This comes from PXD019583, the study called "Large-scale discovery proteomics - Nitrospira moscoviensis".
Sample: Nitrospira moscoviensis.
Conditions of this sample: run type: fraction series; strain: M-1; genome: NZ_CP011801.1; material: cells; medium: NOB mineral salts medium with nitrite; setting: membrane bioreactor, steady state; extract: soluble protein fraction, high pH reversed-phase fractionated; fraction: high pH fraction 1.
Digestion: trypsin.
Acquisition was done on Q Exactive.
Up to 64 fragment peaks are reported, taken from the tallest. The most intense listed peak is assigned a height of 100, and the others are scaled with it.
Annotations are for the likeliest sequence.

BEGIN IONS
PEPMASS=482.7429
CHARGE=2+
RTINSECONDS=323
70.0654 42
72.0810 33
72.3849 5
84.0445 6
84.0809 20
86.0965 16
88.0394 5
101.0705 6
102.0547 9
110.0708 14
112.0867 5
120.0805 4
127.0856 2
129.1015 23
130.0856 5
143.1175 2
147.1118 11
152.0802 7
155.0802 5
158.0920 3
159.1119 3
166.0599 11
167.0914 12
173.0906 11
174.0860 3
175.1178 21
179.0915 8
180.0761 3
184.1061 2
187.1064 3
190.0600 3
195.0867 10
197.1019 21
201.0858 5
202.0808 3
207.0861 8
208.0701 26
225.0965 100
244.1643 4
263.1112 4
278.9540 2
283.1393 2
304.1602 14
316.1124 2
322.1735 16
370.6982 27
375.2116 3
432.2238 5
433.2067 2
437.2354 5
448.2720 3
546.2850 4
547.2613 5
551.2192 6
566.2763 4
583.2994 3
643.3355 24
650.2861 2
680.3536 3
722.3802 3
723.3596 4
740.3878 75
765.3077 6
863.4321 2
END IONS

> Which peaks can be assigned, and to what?
y1	175.1178
y2	304.1602
y3	433.2067
y4	546.2850
y5	643.3355
y5++	322.1735
y6	740.3878
y6++	370.6982
b2	225.0965
y1-NH3	158.0920
y6-H2O	722.3802
y6-NH3	723.3596
b2-H2O	207.0861
a2	197.1019
internal PPIE	437.2354
internal PPIEE	566.2763
imm P	70.0654
imm E-H2O	84.0445
imm L/I	86.0965
imm E	102.0547
imm H	110.0708
imm R-NH3	112.0867

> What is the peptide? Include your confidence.
SHPPIEER
ID confidence: 0.99

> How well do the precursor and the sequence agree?
The expected m/z is 482.7460, making the error -6.4 ppm.

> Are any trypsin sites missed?
No site was missed.

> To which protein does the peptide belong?
Protease HtpX (htpX, A0A0K2G9D3), residues 278 to 285.

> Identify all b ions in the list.
b2.